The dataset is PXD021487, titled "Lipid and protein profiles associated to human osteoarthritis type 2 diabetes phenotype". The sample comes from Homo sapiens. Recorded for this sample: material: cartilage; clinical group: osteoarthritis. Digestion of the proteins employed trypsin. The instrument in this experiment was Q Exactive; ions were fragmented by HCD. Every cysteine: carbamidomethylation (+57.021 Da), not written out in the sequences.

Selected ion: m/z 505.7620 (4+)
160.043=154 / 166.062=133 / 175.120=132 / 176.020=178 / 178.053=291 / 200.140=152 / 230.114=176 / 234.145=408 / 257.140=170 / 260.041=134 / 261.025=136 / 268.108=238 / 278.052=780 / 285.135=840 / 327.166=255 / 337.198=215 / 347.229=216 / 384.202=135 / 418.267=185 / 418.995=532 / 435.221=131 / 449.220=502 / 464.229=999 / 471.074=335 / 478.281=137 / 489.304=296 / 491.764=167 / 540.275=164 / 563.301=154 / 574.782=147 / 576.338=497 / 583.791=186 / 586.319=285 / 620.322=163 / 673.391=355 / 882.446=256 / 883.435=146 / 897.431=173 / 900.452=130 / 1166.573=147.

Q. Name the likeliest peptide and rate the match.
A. FHVDRNQLSSYPSAALSK, probability 99%

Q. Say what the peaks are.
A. [(285.14, "b2+"), (449.22, "b7++"), (576.34, "y6+"), (234.15, "y2+"), (673.39, "y7+"), (489.30, "y5+"), (327.17, "internal-PSAA"), (347.23, "y3+"), (337.20, "y7++"), (583.79, "b10-H2O++"), (418.27, "y4+"), (230.11, "internal-SAA"), (897.43, "b7+"), (257.14, "a2+"), (540.28, "b9-H2O++"), (1166.57, "b10-H2O+"), (384.20, "b3+")]

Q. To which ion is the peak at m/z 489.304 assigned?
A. The ion y5+ accounts for m/z 489.304: the last 5 residues (AALSK), charge 1+.